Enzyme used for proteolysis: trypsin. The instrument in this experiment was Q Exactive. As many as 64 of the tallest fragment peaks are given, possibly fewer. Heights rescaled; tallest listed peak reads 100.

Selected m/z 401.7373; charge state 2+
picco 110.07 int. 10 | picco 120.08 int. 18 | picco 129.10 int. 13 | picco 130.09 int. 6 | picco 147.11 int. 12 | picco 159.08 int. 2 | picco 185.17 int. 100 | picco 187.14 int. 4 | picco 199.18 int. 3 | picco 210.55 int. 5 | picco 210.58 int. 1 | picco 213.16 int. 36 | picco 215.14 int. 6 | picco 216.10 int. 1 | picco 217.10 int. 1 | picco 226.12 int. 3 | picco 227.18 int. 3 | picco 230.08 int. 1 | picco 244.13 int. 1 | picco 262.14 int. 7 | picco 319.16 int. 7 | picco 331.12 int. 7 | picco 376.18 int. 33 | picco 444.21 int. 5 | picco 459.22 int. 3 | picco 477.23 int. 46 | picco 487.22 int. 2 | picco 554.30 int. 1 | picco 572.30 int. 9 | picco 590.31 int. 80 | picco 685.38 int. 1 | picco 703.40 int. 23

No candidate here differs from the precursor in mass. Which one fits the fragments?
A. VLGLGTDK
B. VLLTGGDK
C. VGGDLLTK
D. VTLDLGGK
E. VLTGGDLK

VLLTGGDK, candidate B. Matched b and y ions stand at 5 for A, 8 for B, 2 for C, 2 for D and 4 for E.

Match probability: 99%
Peak annotations: 129.10 (y1-H2O); 130.09 (y1-NH3); 147.11 (y1); 159.08 (int(TG)); 185.17 (a2); 187.14 (int(LT-CO)); 199.18 (int(LL-CO)); 213.16 (b2); 215.14 (int(LT)); 216.10 (int(TGG)); 227.18 (int(LL)); 230.08 (int(GGD)); 244.13 (y2-H2O); 262.14 (y2); 319.16 (y3); 331.12 (int(TGGD)); 376.18 (y4); 459.22 (y5-H2O); 477.23 (y5); 572.30 (y6-H2O); 590.31 (y6); 703.40 (y7)